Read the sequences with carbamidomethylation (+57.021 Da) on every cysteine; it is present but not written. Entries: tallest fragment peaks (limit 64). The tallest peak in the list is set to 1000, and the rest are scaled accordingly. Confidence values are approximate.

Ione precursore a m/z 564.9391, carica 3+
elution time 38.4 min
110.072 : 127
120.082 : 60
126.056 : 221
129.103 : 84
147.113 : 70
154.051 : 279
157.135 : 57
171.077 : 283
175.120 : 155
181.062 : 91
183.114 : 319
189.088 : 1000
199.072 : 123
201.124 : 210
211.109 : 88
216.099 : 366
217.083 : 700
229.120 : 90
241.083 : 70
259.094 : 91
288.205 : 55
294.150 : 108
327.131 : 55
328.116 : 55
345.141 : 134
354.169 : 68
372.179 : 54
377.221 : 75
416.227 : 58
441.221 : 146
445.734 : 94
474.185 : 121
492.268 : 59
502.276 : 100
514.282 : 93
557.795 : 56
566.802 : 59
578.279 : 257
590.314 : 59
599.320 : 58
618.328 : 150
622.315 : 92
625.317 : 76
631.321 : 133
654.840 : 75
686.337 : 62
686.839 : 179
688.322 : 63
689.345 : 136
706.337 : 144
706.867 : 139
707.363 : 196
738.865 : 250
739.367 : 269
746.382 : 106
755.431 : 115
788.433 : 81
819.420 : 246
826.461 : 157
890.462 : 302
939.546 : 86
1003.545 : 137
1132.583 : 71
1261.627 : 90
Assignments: 110.072 imm. H; 120.082 imm. F; 129.103 y1-H2O; 147.113 y1; 189.088 a2; 199.072 b2-H2O; 216.099 int. SQ; 217.083 b2; 241.083 int. EE-H2O; 259.094 int. EE; 294.150 y2; 327.131 int. ESQ-H2O; 345.141 int. ESQ; 354.169 int. EEL-H2O; 372.179 int. EEL; 377.221 y3-CH4SO; 441.221 y3; 445.734 y7^2+; 474.185 int. ESQE; 502.276 y8^2+; 514.282 y4-CH4SO; 557.795 y9-H2O^2+; 566.802 y9^2+; 578.279 y4; 599.320 y10-CH4SO^2+; 622.315 y10-H2O^2+; 631.321 y10^2+; 686.337 y11-H2O^2+; 686.839 y11-NH3^2+; 706.337 y5; 706.867 y12-CH4SO^2+; 707.363 y12-CH4SO^2+ iso1; 738.865 y12^2+; 739.367 y12^2+ iso1; 819.420 y6; 826.461 y7-CH4SO; 890.462 y7; 939.546 y8-CH4SO; 1003.545 y8; 1132.583 y9; 1261.627 y10
Proposed peptide: SESQEELALQHFM(ox)K
Assignment confidence: very strong
Modifications: oxidation on M13
Formula: C72H113N19O26S
Calculated monoisotopic mass: 1691.7825 Da
Precursor mass error: +7.7 ppm
Backbone bonds with an ion: 11 of 13
Source protein: TNF receptor-associated factor 1 (TRAF1, Q13077)
Protein positions: 170-183
Neutral mass: 1691.795 Da
Order not fixed by the main ion series: S1-E2, S3-Q4

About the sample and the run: Taxon: Homo sapiens. Ion dissociation was performed by HCD.